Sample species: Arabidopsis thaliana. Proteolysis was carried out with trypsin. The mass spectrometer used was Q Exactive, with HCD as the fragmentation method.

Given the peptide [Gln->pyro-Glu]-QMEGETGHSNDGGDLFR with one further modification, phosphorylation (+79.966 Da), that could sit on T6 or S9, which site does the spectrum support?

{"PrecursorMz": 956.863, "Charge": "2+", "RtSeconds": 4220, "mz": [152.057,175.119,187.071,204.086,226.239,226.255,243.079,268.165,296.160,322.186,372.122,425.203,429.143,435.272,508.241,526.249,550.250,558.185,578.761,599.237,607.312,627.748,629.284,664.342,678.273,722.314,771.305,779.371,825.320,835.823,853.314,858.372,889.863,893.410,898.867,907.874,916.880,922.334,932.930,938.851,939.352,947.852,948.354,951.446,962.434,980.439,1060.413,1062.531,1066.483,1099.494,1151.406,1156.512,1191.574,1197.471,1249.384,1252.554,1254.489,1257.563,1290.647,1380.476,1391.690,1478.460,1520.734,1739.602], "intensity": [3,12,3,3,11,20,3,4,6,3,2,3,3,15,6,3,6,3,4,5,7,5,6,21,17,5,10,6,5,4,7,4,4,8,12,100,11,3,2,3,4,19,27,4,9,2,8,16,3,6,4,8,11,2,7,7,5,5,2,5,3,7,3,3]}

What is seen for b8 at 853.314, y9 at 1060.413 and y11 at 1254.489 fits S9 and does not fit T6. The answer is S9, corresponding to [Gln->pyro-Glu]-QMEGETGHS[Phospho]NDGGDLFR.

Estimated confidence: 99%
Peak assignments:
  907.874 precursor-H3PO4++
  948.354 precursor-NH3++
  664.342 y6
  947.852 precursor-H2O++
  678.273 y12++
  435.272 y3
  175.119 y1
  771.305 y14++
  962.434 y9-H3PO4
  1156.512 y11-H3PO4
  1060.413 y9
  893.410 y8
  853.314 b8
  607.312 y5
  1249.384 b11
  1478.460 b14
  629.284 y12-H3PO4++
  779.371 y7
  1099.494 y10-H3PO4
  550.250 y10-H3PO4++
  1257.563 y12-H3PO4
  1254.489 y11
  599.237 y10++
  825.320 a8
  627.748 y11++
  722.314 y14-H3PO4++
  1380.476 b14-H3PO4
  1151.406 b11-H3PO4
  835.823 y15++
  578.761 y11-H3PO4++
  322.186 y2
  429.143 b4
  187.071 int. EG
  243.079 b2
  922.334 b9-H3PO4
  558.185 b5
  372.122 b3
  1197.471 y10